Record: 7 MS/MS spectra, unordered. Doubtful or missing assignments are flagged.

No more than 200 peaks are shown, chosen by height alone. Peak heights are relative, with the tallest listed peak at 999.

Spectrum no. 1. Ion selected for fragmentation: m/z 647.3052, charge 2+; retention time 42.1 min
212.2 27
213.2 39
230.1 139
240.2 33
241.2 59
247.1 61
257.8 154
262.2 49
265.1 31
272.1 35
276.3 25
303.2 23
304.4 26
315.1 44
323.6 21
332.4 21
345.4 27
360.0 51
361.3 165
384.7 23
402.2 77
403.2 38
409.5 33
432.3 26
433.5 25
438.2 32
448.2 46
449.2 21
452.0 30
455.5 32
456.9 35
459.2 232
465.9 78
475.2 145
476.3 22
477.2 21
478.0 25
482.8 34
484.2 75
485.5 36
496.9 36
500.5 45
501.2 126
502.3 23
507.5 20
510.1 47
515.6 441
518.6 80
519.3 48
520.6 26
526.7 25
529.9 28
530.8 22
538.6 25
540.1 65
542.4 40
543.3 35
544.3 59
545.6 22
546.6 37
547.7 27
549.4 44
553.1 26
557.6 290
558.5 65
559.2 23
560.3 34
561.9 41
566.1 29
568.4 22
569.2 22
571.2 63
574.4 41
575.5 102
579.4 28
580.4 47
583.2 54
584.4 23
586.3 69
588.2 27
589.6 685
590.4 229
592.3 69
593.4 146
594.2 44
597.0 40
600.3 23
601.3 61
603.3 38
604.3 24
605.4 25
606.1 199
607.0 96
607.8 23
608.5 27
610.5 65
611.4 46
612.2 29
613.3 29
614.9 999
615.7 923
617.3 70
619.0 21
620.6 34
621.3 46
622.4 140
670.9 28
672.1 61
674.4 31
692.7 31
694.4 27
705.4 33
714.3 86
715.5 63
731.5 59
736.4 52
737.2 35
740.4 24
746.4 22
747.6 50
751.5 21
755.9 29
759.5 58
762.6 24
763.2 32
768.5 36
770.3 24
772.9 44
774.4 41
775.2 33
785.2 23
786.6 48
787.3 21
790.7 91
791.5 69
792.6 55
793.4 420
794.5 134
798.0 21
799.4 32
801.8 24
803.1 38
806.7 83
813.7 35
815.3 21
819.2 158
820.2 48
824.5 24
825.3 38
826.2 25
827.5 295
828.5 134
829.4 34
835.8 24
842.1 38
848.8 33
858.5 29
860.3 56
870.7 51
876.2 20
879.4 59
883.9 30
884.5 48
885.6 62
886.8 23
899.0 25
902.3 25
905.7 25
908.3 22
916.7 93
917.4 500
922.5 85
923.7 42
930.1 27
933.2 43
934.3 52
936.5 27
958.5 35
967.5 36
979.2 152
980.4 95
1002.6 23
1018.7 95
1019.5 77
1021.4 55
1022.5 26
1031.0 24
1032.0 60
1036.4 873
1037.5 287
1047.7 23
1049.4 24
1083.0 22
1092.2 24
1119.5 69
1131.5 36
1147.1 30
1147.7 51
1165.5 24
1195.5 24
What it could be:
1. [Carbamidomethyl]-SLGGEGNFNWR	toss-up
Precursor neutral mass: 1292.596 Da
Ion assignments: 361.3 y2 +WR | 475.2 y3 +N | 622.4 y4 +F | 793.4 y6 +GN | 922.5 y7 +E | 979.2 y8 +G | 1036.4 y9 +G | 518.6 y9++ | 575.5 y10++ +L | 501.2 b5 | 819.2 b8 +GNF | 1119.5 b10 +NW | 230.1 a2 | 476.3 y3 M+1 | 502.3 b5 M+1 | 794.5 y6 M+1 | 820.2 b8 M+1 | 980.4 y8 M+1 | 1037.5 y9 M+1

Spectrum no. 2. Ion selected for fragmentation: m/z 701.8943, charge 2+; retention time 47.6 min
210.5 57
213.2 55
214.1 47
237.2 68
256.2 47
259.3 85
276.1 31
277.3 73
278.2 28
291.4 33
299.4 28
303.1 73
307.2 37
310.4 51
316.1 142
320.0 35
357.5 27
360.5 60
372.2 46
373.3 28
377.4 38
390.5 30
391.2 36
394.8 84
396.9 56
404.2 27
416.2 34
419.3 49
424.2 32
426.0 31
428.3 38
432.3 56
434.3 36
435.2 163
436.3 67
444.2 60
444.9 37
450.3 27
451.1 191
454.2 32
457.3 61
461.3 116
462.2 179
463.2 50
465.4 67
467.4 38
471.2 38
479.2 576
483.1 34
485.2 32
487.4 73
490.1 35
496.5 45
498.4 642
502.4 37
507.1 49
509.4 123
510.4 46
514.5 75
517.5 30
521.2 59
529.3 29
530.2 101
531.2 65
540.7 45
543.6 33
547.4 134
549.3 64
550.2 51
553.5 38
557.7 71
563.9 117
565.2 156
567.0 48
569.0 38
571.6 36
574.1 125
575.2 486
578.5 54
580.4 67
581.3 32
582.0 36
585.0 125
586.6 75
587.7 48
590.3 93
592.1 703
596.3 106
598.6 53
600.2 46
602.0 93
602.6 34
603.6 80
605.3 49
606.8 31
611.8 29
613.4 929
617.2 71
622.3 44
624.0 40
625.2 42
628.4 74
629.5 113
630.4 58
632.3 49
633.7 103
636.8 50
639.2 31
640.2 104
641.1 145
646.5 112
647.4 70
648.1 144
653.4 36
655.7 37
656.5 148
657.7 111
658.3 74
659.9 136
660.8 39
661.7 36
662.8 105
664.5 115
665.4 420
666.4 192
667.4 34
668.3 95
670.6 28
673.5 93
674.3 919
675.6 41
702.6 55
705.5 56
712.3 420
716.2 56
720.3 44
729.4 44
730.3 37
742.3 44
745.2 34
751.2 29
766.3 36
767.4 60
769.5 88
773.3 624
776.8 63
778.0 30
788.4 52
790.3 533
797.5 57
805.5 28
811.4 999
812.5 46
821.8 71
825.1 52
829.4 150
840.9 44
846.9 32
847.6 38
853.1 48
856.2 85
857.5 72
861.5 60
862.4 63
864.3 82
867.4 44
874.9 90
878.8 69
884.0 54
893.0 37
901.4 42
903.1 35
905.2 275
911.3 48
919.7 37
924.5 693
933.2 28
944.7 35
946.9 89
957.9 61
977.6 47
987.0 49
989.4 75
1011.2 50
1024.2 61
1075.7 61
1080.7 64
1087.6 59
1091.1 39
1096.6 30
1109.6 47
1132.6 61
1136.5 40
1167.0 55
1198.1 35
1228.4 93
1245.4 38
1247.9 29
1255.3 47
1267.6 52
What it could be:
1. [Carbamidomethyl]-SGGGYIVVDPILR	toss-up
Precursor neutral mass: 1401.774 Da
Ion assignments: 498.4 y4 | 613.4 y5 +D | 712.3 y6 +V | 811.4 y7 +V | 924.5 y8 +I | 316.1 b4 | 479.2 b5 +Y | 592.1 b6 +I | 790.3 b8 +VV | 905.2 b9 +D | 596.3 y5-NH3 | 563.9 y10-H2O++ | 574.1 b6-H2O | 451.1 a5 | 812.5 y7 M+1

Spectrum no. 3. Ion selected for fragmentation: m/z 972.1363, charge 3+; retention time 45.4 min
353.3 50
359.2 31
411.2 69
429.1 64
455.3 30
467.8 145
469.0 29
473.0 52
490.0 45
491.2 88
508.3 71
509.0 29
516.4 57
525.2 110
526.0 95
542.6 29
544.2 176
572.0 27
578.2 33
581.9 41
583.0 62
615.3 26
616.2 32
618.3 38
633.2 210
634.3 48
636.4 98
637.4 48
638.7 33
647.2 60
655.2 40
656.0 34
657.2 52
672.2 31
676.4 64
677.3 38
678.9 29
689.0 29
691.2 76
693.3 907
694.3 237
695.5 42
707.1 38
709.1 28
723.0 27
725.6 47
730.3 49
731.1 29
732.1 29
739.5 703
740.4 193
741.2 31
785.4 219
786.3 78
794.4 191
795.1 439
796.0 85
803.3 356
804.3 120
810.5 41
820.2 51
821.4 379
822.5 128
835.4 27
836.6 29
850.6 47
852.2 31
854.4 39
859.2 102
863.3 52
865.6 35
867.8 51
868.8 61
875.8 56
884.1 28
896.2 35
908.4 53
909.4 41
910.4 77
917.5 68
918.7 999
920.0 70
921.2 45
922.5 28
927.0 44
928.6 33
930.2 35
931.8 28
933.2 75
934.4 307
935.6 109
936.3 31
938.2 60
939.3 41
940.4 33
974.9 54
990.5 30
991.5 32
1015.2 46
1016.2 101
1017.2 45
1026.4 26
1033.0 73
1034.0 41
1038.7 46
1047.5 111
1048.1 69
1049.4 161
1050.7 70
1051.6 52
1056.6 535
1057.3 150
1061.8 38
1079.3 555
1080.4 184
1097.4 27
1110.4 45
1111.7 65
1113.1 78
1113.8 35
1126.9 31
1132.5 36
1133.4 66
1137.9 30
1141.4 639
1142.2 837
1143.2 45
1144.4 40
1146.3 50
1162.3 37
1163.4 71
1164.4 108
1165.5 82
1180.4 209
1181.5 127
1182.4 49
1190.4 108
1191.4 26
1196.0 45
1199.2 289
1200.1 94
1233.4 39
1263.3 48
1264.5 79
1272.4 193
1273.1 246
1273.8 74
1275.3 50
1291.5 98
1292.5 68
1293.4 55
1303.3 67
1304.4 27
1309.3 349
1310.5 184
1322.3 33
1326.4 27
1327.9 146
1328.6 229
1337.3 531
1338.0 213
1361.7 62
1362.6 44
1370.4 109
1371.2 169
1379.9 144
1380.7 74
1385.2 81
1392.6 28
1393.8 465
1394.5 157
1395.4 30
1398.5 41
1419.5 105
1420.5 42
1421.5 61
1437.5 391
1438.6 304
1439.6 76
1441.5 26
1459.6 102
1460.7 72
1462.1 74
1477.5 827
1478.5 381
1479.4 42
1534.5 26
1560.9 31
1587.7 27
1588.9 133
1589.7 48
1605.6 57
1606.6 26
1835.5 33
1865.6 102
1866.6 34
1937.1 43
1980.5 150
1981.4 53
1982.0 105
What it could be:
1. KLEFDGLYITEQPSEDDIKGQW[Dioxidation]DR	very likely
Modifications: dioxidation on W22
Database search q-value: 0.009
Precursor neutral mass: 2913.387 Da
Ion assignments: 636.4 y4 | 693.3 y5 +G | 821.4 y6 +K | 934.4 y7 +I | 467.8 y7++ | 1049.4 y8 +D | 525.2 y8++ | 1164.4 y9 +D | 1477.5 y12 +PSE | 739.5 y12++ | 1605.6 y13 +Q | 918.7 y15++ +TE | 1056.6 y17++ +YI | 1141.4 y19++ +GL | 1199.2 y20++ +D | 1273.1 y21++ +F | 1337.3 y22++ +E | 1393.8 y23++ +L | 633.2 b5 | 1079.3 b9 | 1180.4 b10 +T | 1309.3 b11 +E | 1437.5 b12 +Q | 1865.6 b16 | 1980.5 b17 +D | 1370.4 b23++ | 794.4 y13-H2O++ | 785.4 b7-H2O | 1291.5 b11-H2O | 803.3 b7 or y13++ | 1047.5 b18++ or y17-H2O++ | 634.3 b5 M+1 | 637.4 y4 M+1 | 694.3 y5 M+1 | 822.5 y6 M+1 | 1080.4 b9 M+1 | 1165.5 y9 M+1 | 1181.5 b10 M+1 | 1310.5 b11 M+1 | 1438.6 b12 M+1 | 1478.5 y12 M+1 | 1606.6 y13 M+1 | 1866.6 b16 M+1 | 1981.4 b17 M+1

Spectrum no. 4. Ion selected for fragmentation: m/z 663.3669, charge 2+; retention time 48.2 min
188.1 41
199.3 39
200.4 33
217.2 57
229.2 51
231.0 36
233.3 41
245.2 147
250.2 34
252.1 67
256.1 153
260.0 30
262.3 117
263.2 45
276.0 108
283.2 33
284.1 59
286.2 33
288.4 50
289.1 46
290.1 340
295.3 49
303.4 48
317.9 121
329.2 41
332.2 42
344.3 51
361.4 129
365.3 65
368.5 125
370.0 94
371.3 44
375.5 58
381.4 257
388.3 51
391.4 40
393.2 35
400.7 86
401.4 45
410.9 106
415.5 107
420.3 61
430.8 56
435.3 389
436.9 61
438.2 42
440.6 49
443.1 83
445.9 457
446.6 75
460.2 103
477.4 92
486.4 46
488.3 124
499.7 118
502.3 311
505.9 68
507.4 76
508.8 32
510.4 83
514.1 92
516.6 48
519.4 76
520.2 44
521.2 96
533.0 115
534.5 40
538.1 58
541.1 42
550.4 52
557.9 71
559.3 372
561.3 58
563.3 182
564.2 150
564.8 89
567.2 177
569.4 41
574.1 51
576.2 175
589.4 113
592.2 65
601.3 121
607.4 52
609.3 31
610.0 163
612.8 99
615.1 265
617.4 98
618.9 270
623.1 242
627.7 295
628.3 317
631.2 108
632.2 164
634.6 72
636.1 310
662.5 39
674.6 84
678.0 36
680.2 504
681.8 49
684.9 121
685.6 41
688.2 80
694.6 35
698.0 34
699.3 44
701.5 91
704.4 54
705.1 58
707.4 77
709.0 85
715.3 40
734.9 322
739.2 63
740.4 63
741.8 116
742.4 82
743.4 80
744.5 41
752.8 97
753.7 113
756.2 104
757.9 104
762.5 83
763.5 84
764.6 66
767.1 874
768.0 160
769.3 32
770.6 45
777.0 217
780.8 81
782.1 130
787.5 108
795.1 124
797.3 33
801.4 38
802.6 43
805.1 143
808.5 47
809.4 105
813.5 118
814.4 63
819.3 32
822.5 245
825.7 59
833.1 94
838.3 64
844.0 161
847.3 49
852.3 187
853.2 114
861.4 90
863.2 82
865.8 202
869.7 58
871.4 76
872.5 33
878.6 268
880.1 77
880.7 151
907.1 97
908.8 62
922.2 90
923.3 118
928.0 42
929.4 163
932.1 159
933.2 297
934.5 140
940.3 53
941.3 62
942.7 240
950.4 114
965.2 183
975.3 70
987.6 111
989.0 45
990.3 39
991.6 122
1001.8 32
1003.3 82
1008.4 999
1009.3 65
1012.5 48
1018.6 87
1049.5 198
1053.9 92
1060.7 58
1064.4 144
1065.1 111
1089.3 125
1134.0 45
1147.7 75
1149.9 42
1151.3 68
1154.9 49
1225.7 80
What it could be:
1. [Carbamidomethyl]-FLQISGYVVSR	likely
Precursor neutral mass: 1324.719 Da
Ion assignments: 460.2 y4 | 623.1 y5 +Y | 680.2 y6 +G | 767.1 y7 +S | 1008.4 y9 +QI | 317.9 b2 +[Carbamidomethyl]-FL | 445.9 b3 +Q | 559.3 b4 +I | 965.2 b8 | 1064.4 b9 +V | 1151.3 b10 +S | 443.1 y4-NH3 | 541.1 b4-H2O | 290.1 a2 | 768.0 y7 M+1 | 1009.3 y9 M+1

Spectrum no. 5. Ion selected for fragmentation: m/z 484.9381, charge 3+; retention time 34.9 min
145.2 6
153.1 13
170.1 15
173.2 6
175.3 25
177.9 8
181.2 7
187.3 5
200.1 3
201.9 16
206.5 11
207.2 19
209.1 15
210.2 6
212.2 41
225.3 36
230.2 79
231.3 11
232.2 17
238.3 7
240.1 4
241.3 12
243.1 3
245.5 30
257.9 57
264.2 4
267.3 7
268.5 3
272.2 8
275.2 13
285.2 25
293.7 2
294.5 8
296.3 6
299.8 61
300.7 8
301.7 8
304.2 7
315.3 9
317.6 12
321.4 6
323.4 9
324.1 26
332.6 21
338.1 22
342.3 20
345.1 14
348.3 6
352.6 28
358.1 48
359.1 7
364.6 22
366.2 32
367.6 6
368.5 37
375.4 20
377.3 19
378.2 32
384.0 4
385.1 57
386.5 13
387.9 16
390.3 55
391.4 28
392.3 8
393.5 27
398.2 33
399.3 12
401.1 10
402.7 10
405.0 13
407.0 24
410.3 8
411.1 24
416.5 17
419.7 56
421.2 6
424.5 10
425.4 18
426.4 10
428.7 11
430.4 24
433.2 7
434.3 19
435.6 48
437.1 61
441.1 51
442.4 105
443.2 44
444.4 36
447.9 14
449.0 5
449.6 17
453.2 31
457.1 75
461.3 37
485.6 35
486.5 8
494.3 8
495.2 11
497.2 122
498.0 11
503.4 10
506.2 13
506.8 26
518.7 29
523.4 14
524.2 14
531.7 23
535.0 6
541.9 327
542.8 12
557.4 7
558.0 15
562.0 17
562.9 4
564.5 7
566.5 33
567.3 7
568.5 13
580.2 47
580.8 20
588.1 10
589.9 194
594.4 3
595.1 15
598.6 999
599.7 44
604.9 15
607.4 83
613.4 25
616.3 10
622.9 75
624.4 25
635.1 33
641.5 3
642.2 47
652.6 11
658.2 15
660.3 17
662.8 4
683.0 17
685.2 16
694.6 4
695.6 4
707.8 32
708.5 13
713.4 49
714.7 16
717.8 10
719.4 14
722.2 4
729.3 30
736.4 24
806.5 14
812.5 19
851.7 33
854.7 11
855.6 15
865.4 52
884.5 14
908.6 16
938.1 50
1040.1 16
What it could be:
1. [Carbamidomethyl]-SLIAKAVDHATNR	likely
Precursor neutral mass: 1451.792 Da
Ion assignments: 175.3 y1 +R | 390.3 y3 +TN | 461.3 y4 +A | 713.4 y6 +DH | 407.0 y7++ +V | 541.9 y10++ +AKA | 497.2 b9++ | 230.2 a2 | 442.4 b4 or y8++ | 598.6 y11++ or y5

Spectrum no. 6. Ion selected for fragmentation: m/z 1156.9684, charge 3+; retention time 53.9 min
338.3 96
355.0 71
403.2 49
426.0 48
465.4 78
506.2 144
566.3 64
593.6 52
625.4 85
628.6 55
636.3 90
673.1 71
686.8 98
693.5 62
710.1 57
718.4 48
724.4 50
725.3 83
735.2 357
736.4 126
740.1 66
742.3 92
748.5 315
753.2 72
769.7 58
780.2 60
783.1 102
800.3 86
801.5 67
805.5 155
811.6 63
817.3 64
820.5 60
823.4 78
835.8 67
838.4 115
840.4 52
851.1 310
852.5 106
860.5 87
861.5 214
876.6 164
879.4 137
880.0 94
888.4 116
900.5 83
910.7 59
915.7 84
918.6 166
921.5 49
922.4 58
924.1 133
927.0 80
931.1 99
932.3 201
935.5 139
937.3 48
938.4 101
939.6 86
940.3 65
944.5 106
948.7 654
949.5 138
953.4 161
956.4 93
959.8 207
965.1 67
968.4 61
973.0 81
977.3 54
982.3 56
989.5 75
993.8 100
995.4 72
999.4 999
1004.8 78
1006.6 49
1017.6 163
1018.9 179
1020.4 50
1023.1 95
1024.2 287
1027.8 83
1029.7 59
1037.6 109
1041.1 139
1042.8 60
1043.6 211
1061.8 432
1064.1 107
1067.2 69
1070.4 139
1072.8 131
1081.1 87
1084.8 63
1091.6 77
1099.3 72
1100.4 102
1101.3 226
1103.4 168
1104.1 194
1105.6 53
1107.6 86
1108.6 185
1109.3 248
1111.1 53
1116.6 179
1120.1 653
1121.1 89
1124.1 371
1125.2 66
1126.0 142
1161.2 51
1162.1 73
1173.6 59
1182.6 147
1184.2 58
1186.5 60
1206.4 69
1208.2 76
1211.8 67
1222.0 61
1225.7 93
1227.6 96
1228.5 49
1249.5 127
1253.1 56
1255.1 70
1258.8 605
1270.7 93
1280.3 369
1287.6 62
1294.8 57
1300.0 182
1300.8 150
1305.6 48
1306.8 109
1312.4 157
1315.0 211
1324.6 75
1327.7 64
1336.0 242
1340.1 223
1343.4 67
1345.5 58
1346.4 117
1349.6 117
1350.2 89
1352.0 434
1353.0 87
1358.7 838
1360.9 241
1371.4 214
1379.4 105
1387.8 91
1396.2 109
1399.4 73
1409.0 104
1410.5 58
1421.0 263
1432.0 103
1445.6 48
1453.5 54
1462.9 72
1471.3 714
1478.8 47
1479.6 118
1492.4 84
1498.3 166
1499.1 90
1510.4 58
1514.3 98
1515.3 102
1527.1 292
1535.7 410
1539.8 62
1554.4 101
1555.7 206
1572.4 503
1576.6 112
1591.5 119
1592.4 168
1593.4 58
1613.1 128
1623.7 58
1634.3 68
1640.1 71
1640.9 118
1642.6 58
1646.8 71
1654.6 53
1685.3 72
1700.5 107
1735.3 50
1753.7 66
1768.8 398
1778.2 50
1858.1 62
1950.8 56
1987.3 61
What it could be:
1. [Carbamidomethyl]-DLLGPTVSLTQAAFTPVPVDTSQIVLPPHLER	long shot
2. D[Carbamidomethyl]LLGPTVSLTQAAFTPVPVDTSQIVLPPHLER	long shot
These differ only in where the modification sits.
Precursor neutral mass: 3467.883 Da
Ion assignments for the leading candidate: 748.5 y6 | 861.5 y7 +L | 851.1 y15++ | 900.5 y16++ +V | 948.7 y17++ +P | 999.4 y18++ +T | 1072.8 y19++ +F | 1108.6 y20++ +A | 1208.2 y22++ +QA | 1258.8 y23++ +T | 1315.0 y24++ +L | 1358.7 y25++ +S | 1535.7 y29++ | 1592.4 y30++ +L | 1061.8 y30+++ | 753.2 b7 | 840.4 b8 +S | 953.4 b9 +L | 1182.6 b11 +TQ | 1324.6 b13 +AA | 1471.3 b14 +F | 1572.4 b15 +T | 1768.8 b17 +PV | 1255.1 b24++ | 735.2 b7-H2O | 1555.7 b15-NH3 | 1352.0 b26-H2O++ | 736.4 b7-H2O M+1

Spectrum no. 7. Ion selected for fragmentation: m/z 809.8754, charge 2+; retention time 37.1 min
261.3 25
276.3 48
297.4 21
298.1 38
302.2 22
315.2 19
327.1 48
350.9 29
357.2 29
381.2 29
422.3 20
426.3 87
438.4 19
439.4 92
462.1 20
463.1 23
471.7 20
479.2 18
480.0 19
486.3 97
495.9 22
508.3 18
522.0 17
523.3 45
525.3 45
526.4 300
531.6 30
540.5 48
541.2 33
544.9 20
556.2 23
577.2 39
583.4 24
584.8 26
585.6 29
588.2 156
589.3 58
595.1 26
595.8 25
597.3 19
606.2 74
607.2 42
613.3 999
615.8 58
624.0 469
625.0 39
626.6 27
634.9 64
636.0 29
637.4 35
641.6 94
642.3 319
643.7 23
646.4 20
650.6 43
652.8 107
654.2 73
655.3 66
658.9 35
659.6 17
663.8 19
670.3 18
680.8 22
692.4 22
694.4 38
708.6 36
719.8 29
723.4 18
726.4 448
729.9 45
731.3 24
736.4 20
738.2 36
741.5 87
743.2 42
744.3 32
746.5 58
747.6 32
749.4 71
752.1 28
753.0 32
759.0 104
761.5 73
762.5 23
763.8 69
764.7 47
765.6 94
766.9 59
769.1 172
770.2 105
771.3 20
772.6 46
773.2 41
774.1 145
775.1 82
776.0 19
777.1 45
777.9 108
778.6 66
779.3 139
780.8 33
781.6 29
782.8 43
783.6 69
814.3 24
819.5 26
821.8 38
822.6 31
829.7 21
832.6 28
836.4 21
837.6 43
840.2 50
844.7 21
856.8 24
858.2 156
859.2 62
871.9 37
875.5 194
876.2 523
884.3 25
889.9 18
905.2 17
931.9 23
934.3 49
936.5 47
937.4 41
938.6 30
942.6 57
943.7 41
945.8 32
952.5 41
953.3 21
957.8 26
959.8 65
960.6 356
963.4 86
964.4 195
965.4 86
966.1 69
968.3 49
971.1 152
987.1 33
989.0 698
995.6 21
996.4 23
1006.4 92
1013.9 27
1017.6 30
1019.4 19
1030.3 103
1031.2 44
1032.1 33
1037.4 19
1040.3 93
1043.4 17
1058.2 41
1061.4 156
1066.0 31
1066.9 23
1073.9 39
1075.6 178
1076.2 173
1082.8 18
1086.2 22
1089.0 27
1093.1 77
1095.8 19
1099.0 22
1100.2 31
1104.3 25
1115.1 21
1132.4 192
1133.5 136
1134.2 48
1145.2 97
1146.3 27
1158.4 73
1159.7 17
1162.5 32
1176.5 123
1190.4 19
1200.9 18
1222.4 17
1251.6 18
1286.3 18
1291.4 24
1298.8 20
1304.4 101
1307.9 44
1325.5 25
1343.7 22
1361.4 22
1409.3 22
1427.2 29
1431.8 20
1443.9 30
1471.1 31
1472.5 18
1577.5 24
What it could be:
1. QE[Carbamidomethyl]QDTYALSSYTR	long shot
2. [Carbamidomethyl]-QEQDTYALSSYTR	long shot
These differ only in where the modification sits.
Precursor neutral mass: 1617.736 Da
Ion assignments for the leading candidate: 276.3 y2 +TR | 439.4 y3 +Y | 526.4 y4 +S | 613.3 y5 +S | 726.4 y6 +L | 960.6 y8 +YA | 1061.4 y9 +T | 1176.5 y10 +D | 1304.4 y11 +Q | 652.8 y11++ | 1006.4 b8 | 1343.7 b11 +SSY | 298.1 b2-NH3 | 426.3 b3-NH3 | 642.3 b5-NH3 | 875.5 b7-H2O | 1075.6 b9-H2O | 1325.5 b11-H2O

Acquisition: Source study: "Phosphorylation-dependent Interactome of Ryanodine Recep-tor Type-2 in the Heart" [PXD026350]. The material is from Mus musculus. Sample details: material: heart ventricle lysate. Peptides were produced with trypsin as the protease. Fragmentation was carried out by CID, with LTQ Orbitrap Discovery as the instrument. Fragments were measured at unit resolution, so match them within 0.5 m/z.